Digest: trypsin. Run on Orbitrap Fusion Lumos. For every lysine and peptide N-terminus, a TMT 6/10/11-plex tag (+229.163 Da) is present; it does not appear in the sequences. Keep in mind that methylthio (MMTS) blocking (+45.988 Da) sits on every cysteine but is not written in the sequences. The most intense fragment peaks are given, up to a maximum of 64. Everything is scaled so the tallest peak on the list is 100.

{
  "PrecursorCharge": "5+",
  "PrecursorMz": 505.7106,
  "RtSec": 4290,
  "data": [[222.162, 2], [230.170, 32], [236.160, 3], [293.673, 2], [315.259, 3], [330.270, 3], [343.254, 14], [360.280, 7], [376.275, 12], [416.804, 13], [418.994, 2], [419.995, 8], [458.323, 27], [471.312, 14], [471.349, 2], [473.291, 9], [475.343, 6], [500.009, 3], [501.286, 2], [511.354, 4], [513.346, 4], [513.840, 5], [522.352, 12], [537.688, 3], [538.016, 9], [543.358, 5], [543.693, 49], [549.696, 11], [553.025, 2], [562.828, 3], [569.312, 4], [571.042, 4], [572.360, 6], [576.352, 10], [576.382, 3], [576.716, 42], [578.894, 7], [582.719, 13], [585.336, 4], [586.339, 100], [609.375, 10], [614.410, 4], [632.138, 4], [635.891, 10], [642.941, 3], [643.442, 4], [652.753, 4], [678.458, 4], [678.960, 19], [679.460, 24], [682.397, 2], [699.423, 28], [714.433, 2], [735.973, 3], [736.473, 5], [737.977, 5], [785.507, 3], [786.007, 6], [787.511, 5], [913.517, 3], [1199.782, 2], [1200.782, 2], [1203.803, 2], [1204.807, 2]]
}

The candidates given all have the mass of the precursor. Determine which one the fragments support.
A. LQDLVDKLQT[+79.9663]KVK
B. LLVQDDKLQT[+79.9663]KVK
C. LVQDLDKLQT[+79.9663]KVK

Select A (LQDLVDKLQT[+79.9663]KVK). Matched b and y ions stand at 11 for A, 8 for B and 8 for C.

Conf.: very strong
Explained peaks: [(230.170, "intact tag"), (315.259, "a1"), (343.254, "b1"), (376.275, "y1"), (416.804, "y3^2"), (471.312, "b2"), (471.349, "internal-KL"), (473.291, "internal-DK"), (475.343, "y2"), (522.352, "y5-H3PO4^2"), (562.828, "y5-NH3^2"), (569.312, "b3-NH3"), (572.360, "internal-VDK"), (576.352, "y8^3"), (578.894, "y6-H3PO4^2"), (586.339, "b3"), (609.375, "y9^3"), (635.891, "b7^2"), (682.397, "b4-NH3"), (699.423, "b4"), (714.433, "internal-DKLQ"), (913.517, "b6")]